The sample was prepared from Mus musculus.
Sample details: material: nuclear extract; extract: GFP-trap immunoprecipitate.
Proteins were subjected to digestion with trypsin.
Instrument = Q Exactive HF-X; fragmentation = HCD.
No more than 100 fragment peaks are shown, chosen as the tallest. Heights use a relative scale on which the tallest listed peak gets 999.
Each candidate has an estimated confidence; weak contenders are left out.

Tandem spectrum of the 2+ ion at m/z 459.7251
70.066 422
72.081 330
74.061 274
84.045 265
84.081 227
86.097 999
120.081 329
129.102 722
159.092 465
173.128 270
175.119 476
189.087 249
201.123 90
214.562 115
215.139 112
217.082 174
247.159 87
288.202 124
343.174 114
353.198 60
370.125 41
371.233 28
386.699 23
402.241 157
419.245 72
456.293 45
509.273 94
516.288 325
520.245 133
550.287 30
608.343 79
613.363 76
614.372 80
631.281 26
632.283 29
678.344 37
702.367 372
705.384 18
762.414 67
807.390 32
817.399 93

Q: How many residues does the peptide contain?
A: Its length is 7 residues.

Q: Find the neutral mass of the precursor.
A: Evaluating 2 × (m/z − 1.00728) gives 917.436 Da.

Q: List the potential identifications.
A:
1) TDWNNIR (99%)

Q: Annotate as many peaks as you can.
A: 175.119 is y1 | 288.202 is y2 | 402.241 is y3 | 516.288 is y4 | 702.367 is y5 | 817.399 is y6 | 217.082 is b2 | 343.174 is y5-NH3++ | 74.061 is a1 | 189.087 is a2 | 86.097 is immonium L/I | 159.092 is immonium W